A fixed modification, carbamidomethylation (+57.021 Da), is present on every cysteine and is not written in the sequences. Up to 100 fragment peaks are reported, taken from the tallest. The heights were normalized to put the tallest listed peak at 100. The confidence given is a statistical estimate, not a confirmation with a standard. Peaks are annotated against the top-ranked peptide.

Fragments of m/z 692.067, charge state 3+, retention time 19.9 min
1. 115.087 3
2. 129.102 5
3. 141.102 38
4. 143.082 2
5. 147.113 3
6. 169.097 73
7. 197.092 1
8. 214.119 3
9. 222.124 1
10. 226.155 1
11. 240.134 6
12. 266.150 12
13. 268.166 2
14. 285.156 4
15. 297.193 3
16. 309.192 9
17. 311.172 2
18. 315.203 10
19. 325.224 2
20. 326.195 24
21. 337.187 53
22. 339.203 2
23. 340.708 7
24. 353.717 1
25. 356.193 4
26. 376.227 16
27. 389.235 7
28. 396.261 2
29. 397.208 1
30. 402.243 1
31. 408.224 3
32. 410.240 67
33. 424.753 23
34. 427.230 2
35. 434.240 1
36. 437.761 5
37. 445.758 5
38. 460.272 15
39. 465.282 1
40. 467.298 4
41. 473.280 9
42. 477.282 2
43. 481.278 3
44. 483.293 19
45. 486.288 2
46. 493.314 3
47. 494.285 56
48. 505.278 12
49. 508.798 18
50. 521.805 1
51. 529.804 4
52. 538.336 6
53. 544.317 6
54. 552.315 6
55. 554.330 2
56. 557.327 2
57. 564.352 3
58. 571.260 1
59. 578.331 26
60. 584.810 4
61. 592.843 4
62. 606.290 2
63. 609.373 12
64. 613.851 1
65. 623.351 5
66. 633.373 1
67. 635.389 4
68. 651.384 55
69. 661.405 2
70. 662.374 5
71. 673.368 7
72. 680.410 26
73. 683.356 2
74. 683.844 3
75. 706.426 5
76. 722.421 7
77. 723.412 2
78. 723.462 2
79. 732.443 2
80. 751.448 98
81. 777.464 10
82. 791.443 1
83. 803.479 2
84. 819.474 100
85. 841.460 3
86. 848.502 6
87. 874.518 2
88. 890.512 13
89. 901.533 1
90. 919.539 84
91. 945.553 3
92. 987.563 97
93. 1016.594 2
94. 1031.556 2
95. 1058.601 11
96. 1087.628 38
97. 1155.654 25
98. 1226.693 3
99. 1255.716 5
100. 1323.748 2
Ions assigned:
- 115.087: int. AA-CO
- 129.102: y1-H2O
- 141.102: int. AP-CO
- 143.082: int. AA
- 147.113: y1
- 169.097: int. AP
- 214.119: int. AAA
- 226.155: b2
- 240.134: int. AAP
- 266.150: int. PAP
- 268.166: int. PVA
- 285.156: int. AAAA
- 297.193: y3-H2O
- 311.172: int. AAAP
- 315.203: y3
- 325.224: b3
- 326.195: y7²⁺
- 337.187: int. APAP
- 339.203: int. PVAA
- 340.708: b8²⁺
- 376.227: b9²⁺
- 396.261: b4
- 410.240: y9²⁺
- 424.753: b10²⁺
- 434.240: int. PAPAP
- 445.758: y10²⁺
- 460.272: b11²⁺
- 467.298: b5
- 481.278: int. PVAAAA
- 483.293: y5
- 494.285: y11²⁺
- 505.278: int. PAPAPA
- 508.798: b12²⁺
- 529.804: y12²⁺
- 538.336: b6
- 544.317: b13²⁺
- 554.330: y6
- 578.331: y13²⁺
- 592.843: b14²⁺
- 609.373: b7
- 613.851: y14²⁺
- 651.384: y7
- 662.374: y15²⁺
- 680.410: b8
- 722.421: y8
- 751.448: b9
- 819.474: y9
- 848.502: b10
- 890.512: y10
- 901.533: b11-H2O
- 919.539: b11
- 987.563: y11
- 1016.594: b12
- 1058.601: y12
- 1087.628: b13
- 1155.654: y13
- 1226.693: y14
- 1255.716: b15
- 1323.748: y15
Interpretation: KPVAAAAAAPAPAPAPAPAPAPAK, probability 99%
Formula: C96H156N26O25 | Share of listed intensity explained: 90% | Bond coverage: 20 of 23 | Protein match: Myosin light chain 1/3, skeletal muscle isoform (MYL1, P05976) | Organism: Homo sapiens | Neutral mass: 2073.179 Da

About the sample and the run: This one is from Homo sapiens. The sample: clinical group: histologically normal; time: adult; material: esophagus; extract: basic reversed-phase peptide fractionation; method: basic reversed-phase fractionation, LTQ Orbitrap Velos; fraction: 04. enzyme=trypsin. Fragment ions were generated by HCD.